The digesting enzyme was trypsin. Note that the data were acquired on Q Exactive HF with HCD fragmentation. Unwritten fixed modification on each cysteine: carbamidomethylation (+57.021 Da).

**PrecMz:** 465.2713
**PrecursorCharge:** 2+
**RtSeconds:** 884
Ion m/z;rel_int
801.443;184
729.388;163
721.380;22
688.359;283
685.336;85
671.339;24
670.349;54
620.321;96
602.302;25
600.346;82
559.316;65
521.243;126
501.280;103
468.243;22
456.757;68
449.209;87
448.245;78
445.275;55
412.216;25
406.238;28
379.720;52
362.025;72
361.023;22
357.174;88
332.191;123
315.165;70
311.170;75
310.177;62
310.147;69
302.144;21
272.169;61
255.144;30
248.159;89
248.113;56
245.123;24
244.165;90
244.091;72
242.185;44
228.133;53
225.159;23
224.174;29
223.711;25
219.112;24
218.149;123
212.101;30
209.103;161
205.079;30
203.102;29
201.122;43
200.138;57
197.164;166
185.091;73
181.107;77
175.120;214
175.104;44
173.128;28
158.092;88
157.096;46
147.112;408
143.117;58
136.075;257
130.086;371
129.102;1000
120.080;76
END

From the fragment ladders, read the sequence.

The precursor at m/z 465.2713 with charge 2+ has a neutral mass of 928.528 Da.

Take water plus a proton (19.018) as the start and read the y series from the C-terminus:
y1 147.112: +128.094 = K
y2 218.149: +71.037 = A
y3 332.191: +114.042 = N
y4 445.275: +113.084 = L/I
y5 559.316: +114.041 = N
y6 688.359: +129.043 = E
y7 801.443: +113.084 = L/I
MH+ minus the last y ion: 128.09 = K

Match = KIENLNAK, mass (calc.) = 928.534 Da. The mass differences alone cannot distinguish L from I.

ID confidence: confident, 99%
Fragment matches:
129.102,y1-H2O+
130.086,y1-NH3+
147.112,y1+
200.138,y2-H2O+
201.122,y2-NH3+
218.149,y2+
224.174,b2-H2O+
225.159,b2-NH3+
242.185,b2+
315.165,y3-NH3+
332.191,y3+
357.174,IEN internal
445.275,y4+
456.757,p-NH3++
468.243,b4-NH3+
559.316,y5+
670.349,y6-H2O+
688.359,y6+
801.443,y7+